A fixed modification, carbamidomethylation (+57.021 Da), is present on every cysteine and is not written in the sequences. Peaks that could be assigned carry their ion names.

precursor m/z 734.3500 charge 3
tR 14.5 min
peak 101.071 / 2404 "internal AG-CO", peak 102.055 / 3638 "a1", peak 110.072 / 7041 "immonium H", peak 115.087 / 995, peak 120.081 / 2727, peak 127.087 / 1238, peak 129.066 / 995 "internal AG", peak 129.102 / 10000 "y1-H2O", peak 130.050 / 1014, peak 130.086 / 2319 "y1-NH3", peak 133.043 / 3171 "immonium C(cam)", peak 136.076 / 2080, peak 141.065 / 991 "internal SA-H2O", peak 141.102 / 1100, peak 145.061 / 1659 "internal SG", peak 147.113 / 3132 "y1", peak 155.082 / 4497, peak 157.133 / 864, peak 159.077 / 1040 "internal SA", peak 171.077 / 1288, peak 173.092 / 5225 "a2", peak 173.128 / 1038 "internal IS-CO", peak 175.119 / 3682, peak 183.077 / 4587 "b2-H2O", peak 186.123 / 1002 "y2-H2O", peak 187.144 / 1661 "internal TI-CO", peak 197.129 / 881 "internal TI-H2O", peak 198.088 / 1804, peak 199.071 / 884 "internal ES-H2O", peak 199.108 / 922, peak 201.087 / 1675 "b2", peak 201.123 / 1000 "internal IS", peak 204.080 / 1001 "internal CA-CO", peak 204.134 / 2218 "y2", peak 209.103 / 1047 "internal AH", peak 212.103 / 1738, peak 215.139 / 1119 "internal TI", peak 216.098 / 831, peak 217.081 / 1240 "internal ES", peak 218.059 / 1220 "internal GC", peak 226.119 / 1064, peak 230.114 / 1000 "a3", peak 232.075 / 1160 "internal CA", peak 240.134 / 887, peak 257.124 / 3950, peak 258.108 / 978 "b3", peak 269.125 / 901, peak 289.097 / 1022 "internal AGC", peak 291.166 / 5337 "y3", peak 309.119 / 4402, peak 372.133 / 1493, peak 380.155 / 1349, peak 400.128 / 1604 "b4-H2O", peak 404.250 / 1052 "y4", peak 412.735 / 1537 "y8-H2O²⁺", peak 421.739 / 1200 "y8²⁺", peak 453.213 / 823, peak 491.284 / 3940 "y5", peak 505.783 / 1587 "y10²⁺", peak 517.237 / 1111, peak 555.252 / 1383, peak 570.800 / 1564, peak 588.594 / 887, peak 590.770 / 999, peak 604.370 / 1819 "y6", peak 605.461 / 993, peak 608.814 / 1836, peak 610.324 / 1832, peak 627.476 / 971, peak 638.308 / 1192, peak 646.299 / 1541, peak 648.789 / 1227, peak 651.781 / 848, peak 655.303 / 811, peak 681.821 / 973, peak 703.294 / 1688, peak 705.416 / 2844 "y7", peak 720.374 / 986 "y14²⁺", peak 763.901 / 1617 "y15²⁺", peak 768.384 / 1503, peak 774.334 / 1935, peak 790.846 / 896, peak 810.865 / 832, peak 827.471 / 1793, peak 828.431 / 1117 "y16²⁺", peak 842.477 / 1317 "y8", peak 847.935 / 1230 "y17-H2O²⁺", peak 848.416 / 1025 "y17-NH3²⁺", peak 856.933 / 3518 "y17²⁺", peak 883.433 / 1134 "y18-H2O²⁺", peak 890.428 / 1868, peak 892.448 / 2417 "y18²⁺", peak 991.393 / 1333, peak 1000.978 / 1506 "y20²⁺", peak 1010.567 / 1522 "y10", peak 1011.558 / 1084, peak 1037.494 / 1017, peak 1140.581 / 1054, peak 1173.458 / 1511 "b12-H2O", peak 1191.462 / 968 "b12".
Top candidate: EAGCAGESSARDPAHTISISGK, 99%
Theoretical neutral mass: 2200.0179 Da
Intensity explained: 60%
Bond coverage: 16 of 21
Protein: Protein WWC3 (WWC3, Q9ULE0)
Position in protein: 862-883
Organism: Homo sapiens
Stretches of unproven order: E1-A2, S9-D12, P13-A14

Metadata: Sample from Homo sapiens. Sample details: strain: ZR-75-1; material: cultured breast cancer cells; health: breast carcinoma cell line; method: label-free LC-MS/MS, Q Exactive. enzyme=trypsin. MS2 fragmentation method: HCD.